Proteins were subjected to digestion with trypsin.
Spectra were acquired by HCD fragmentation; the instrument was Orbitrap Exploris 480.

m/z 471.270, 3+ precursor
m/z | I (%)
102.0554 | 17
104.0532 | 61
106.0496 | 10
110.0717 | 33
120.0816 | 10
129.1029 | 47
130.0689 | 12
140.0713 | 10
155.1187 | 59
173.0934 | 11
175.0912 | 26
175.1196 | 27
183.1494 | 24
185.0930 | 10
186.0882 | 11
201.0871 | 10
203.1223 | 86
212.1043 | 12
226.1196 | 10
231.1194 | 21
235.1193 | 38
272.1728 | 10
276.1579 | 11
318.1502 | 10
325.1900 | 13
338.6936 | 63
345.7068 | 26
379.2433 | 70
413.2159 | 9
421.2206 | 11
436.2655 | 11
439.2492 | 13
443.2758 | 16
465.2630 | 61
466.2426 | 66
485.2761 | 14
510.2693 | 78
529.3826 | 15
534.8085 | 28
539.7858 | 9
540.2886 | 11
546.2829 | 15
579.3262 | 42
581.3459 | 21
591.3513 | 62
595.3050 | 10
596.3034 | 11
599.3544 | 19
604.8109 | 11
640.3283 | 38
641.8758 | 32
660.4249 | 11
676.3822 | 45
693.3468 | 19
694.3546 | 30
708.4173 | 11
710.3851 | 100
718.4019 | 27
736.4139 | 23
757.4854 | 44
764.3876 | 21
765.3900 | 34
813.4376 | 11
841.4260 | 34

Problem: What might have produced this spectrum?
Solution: ETLVRHPLYQR - 0.99

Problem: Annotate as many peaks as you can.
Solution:
y(1): 175.1196
y(3): 466.2426
y(4): 579.3262
y(5): 676.3822
y(5) 2+: 338.6936
y(6): 813.4376
y(7) 2+: 485.2761
y(8) 2+: 534.8085
y(9) 2+: 591.3513
y(10) 2+: 641.8758
b(5): 599.3544
b(6): 736.4139
b(5)-H2O: 581.3459
b(6)-H2O: 718.4019
a(1): 102.0554
a(6): 708.4173
p-H2O 3+: 465.2630
H immonium: 110.0717

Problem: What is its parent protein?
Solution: Small ribosomal subunit protein uS17 (rpsQ, A0A1M6G8N6, Desulfofundulus thermosubterraneus), residues 28 to 38.

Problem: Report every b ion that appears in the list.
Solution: b5 and b6.